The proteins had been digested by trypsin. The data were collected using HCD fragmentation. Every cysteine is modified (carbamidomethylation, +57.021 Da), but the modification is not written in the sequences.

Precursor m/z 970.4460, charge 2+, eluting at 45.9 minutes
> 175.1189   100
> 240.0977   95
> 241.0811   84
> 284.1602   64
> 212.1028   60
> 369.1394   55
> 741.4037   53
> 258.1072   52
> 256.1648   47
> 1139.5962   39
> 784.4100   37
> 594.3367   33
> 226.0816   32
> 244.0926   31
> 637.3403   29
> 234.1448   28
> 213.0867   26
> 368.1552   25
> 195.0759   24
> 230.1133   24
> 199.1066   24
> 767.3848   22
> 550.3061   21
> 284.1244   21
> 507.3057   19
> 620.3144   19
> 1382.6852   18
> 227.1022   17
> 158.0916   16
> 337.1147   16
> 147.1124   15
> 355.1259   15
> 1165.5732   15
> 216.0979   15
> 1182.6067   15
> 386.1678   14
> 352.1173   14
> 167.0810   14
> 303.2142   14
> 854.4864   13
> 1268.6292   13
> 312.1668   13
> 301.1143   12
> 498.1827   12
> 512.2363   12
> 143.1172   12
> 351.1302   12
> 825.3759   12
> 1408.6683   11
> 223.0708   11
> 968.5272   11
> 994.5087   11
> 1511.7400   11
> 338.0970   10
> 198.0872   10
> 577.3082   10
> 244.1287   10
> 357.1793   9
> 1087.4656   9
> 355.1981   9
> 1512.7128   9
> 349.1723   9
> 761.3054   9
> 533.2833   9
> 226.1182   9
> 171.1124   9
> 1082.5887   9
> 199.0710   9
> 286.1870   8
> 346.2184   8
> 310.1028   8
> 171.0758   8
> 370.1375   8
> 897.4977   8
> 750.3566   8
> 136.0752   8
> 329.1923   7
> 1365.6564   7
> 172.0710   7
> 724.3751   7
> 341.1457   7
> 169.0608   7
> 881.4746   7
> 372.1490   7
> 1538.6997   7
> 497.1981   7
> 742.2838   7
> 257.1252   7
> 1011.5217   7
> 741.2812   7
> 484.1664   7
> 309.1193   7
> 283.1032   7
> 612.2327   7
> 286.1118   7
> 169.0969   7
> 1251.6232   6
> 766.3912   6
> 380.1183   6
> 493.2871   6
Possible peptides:
1. QEQENEGNNIFSGFK(+43.01)R: 85%
2. something else: 15%
PTMs: carbamylation on K15
Precursor mass error: -2.4 ppm
Bond coverage: 11 of 15
Precursor neutral mass: 1938.877 Da
Matched peaks: y1-NH3 = 158.0916, int GN = 172.0710, y1 = 175.1189, int EN-CO = 216.0979, int EN-H2O = 226.0816, a2 = 230.1133, b2-H2O = 240.0977, b2-NH3 = 241.0811, int EN = 244.0926, b2 = 258.1072, int NEG-H2O = 283.1032, int GNN = 286.1118, int NEG = 301.1143, y2-NH3 = 329.1923, y2 = 346.2184, b3-H2O = 368.1552, b3-NH3 = 369.1394, int QEN = 372.1490, b3 = 386.1678, y3 = 493.2871, b4-H2O = 497.1981, b4-NH3 = 498.1827, y4-NH3 = 533.2833, y4 = 550.3061, b5-NH3 = 612.2327, y5-NH3 = 620.3144, y5 = 637.3403, y6-H2O = 766.3912, y6-NH3 = 767.3848, y6 = 784.4100, y7 = 897.4977, y8-NH3 = 994.5087, y8 = 1011.5217, y10-NH3 = 1165.5732, y10 = 1182.6067, y12-NH3 = 1408.6683